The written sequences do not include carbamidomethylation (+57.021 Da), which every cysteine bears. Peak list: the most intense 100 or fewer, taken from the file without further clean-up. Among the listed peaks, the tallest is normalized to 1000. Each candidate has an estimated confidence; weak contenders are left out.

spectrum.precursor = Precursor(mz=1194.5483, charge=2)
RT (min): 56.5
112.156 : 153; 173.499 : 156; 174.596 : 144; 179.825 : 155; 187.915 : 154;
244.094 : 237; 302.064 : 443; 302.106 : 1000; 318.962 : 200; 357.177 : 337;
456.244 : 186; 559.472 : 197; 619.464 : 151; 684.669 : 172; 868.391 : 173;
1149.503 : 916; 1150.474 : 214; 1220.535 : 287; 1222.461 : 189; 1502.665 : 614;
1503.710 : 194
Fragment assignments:
* 1149.503 = y10
* 1220.535 = y11 +A
* 1502.665 = y14 +PNA
* 244.094 = b2 +EN
* 357.177 = b3 +I
* 456.244 = b4 +V
* 868.391 = b8-H2O
Peptide: ENIVAEETPNAAPVQEEGESM[Oxidation]K
Reliability: 90%
Could also be: none
Modifications: oxidation on M21 | Elemental formula: C98H158N26O41S | Calculated mass: 2387.0798 Da | Precursor mass error: +0.9 ppm | Share of listed intensity explained: 44% | Bond coverage: 6 of 21 | Precursor neutral mass: 2387.082 Da | Order not fixed by the main ion series: E1-N2, A5-T8, P9-A11, P13-K22

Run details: Origin (species): Arabidopsis thaliana. Digestion protease: trypsin. MS2 spectra: HCD, acquired on Q Exactive HF.